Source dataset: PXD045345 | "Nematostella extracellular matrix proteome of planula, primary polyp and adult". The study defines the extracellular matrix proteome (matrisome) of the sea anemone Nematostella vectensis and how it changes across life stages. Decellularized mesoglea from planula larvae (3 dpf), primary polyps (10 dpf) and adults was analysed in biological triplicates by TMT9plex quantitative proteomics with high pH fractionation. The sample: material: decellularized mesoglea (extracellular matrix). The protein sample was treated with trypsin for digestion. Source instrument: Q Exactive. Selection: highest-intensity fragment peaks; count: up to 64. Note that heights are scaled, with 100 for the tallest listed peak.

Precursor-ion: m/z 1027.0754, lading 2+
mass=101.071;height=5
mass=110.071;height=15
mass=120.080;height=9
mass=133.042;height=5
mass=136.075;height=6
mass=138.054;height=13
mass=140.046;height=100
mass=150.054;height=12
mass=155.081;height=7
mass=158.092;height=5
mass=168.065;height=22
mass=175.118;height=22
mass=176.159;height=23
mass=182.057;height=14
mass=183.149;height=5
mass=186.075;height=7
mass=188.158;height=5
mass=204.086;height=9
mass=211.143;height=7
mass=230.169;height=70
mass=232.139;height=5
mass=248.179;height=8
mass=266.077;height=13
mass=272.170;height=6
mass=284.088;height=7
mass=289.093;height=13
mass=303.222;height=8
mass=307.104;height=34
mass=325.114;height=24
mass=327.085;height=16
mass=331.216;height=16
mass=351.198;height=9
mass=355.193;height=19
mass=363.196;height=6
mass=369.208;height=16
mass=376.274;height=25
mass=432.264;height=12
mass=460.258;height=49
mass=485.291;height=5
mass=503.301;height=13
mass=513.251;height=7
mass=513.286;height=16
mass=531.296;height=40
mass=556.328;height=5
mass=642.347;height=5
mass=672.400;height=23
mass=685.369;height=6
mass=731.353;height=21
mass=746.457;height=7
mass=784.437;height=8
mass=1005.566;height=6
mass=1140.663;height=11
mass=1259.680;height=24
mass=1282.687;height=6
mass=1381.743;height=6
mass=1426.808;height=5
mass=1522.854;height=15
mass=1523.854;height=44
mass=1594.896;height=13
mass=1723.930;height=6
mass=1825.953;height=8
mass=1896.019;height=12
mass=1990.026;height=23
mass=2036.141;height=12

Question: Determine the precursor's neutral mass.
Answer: 2052.136 Da, where the mass equals 2 times (m/z − 1.00728).

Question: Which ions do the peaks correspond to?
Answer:
  175.118 y1 +R
  363.196 y3 +TS
  672.400 y6 +PIV
  1140.663 y11
  1522.854 y15
  331.216 b1 +[+229.1629]-T
  460.258 b2 +Q[+0.9840]
  531.296 b3 +A
  685.369 b5 +PG
  784.437 b6 +V
  1282.687 b11
  1381.743 b12 +V
  158.092 y1-NH3
  513.286 b3-H2O
  303.222 a1
  432.264 a2
  503.301 a3
  101.071 immonium Q
  230.169 cleaved tag

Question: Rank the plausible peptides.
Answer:
1. [+229.1629]-TQ[+0.9840]APGVEGLQAVPIVTSR 0.99